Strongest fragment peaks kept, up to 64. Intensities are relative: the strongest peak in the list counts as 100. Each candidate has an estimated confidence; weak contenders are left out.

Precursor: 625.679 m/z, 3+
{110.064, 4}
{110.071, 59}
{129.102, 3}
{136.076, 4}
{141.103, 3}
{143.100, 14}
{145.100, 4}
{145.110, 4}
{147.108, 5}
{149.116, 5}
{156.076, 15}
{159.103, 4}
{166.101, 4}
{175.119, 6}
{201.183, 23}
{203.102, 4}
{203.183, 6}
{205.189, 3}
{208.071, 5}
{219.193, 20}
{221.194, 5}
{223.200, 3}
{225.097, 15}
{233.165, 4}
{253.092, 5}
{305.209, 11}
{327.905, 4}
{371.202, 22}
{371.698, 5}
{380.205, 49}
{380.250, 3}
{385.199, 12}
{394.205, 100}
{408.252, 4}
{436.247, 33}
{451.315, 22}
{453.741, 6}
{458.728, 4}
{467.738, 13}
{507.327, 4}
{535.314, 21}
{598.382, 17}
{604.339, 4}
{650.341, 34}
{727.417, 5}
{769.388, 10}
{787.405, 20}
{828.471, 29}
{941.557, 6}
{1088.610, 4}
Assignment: (+304.21)-MVN(+0.98)HFITEFK(+304.21)
Confidence: high, 99%
Modified residues: an iTRAQ 8-plex tag on the N-terminus, deamidation on N3 and an iTRAQ 8-plex tag on K10 | Share of listed intensity explained: 64% | Backbone bonds with an ion: 9 of 9
What each peak is: y1 (451.32), y2 (598.38), y3 (727.42), y4 (828.47), y5 (941.56), y6 (1088.61), b1 (436.25), b2 (535.31), b3 (650.34), b4 (787.41), b4++ (394.21), b5++ (467.74), y7-H2O++ (604.34), b4-H2O (769.39), b4-H2O++ (385.20), b5-H2O++ (458.73), a1 (408.25), a2 (507.33), internal-N(+0.98)H-CO (225.10), internal-N(+0.98)H (253.09), imm(H) (110.07), cleaved tag (305.21)

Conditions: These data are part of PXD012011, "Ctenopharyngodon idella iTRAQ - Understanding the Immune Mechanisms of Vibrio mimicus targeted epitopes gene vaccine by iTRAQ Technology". The sample was obtained from Ctenopharyngodon idella. The protease used was trypsin. Note that the instrument was Q Exactive.